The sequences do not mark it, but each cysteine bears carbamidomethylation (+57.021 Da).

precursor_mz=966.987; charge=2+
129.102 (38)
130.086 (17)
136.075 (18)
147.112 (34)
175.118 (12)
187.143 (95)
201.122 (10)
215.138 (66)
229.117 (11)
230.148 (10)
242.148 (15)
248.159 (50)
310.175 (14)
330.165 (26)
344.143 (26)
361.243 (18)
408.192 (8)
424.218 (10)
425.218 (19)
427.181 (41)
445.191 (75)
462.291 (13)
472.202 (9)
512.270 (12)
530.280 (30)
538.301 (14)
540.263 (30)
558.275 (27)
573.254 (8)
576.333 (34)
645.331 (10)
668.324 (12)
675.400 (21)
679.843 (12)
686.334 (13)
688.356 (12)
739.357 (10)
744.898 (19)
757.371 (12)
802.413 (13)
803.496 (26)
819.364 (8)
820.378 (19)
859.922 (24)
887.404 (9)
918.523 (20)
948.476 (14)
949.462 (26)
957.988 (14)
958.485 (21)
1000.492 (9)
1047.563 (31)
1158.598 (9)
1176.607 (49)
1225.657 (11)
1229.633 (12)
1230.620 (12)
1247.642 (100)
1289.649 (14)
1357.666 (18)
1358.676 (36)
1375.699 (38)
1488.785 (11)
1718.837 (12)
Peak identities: 147.11: y1 +K | 248.16: y2 +T | 361.24: y3 +L | 462.29: y4 +T | 576.33: y5 +N | 675.40: y6 +V | 803.50: y7 +K | 918.52: y8 +D | 1047.56: y9 +E | 1176.61: y10 +E | 1247.64: y11 +A | 1375.70: y12 +Q | 688.36: y12++ | 1488.79: y13 +L | 744.90: y13++ | 802.41: y14++ +D | 1718.84: y15 +D | 859.92: y15++ | 215.14: b2 +TL | 330.17: b3 +D | 445.19: b4 +D | 558.28: b5 +L | 686.33: b6 +Q | 757.37: b7 +A | 129.10: y1-H2O | 130.09: y1-NH3 | 230.15: y2-H2O | 1158.60: y10-H2O | 1229.63: y11-H2O | 1230.62: y11-NH3 | 1358.68: y12-NH3 | 679.84: y12-NH3++ | 427.18: b4-H2O | 540.26: b5-H2O | 668.32: b6-H2O | 739.36: b7-H2O | 187.14: a2 | 530.28: a5 | 957.99: precursor-H2O++ | 201.12: int. LD-CO | 229.12: int. LD | 242.15: int. LQ | 344.14: int. LDD | 472.20: int. DDLQ | 958.49: precursor-H2O++ iso1
Best candidate: TLDDLQAEEDKVNTLTK (0.99)
Cleavages seen: 15 of 16
Neutral mass: 1931.959 Da
Specificity: one end was not made by the enzyme
Order not shown by the fragments: T1-L2

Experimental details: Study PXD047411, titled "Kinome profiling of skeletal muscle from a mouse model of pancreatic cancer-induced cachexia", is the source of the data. Taxonomy: Mus musculus. Sample conditions: strain: C57BL/6J; material: quadriceps muscle; extract: multiplexed kinase inhibitor bead enrichment. The proteins underwent trypsin digestion. Acquisition details: instrument Q Exactive HF, fragmentation HCD.